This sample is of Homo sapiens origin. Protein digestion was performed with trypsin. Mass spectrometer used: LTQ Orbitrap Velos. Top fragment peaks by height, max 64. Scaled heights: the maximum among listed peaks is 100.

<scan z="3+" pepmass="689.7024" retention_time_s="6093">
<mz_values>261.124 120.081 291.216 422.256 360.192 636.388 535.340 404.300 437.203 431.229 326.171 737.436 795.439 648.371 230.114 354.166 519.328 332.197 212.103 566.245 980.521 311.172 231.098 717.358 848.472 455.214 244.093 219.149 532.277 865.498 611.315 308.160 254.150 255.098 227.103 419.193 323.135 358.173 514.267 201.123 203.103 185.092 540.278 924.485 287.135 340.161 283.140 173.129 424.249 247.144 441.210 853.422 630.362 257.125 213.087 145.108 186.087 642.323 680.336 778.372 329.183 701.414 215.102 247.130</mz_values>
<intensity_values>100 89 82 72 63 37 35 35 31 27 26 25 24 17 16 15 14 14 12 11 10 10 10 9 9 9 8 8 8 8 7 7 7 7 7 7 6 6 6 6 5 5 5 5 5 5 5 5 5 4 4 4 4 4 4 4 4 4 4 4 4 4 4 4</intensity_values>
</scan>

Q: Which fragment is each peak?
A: {"b2+": 261.12, "F immonium": 120.08, "y1+": 291.22, "y2+": 422.26, "b3+": 360.19, "y4+": 636.39, "y3+": 535.34, "b4+": 431.23, "y5+": 737.44, "int TQ": 230.11, "a3+": 332.20, "int TQ-H2O": 212.10, "y7+": 980.52, "b7+": 717.36, "y6-NH3+": 848.47, "int DQ": 244.09, "int FV-CO": 219.15, "b5+": 532.28, "y6+": 865.50, "int ATQG": 358.17, "b5-H2O+": 514.27, "int TV": 201.12, "int TT": 203.10, "int TT-H2O": 185.09, "int TQG": 287.14, "int TV-CO": 173.13, "y6-H2O++": 424.25, "int FV": 247.14, "int QGA": 257.13, "int QG": 186.09, "b6-H2O+": 642.32, "int GATV": 329.18, "int VD": 215.10}

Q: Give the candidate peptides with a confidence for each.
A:
1. (ac)-AFVATQGATVVDQTTLMK(itraq4) (prob. 0.99)

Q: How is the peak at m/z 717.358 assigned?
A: The peak at m/z 717.358 is b7+: the first 7 residues (AFVATQG), charge 1+.

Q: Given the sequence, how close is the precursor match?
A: theoretical_mz=689.7019; error=+0.7 ppm.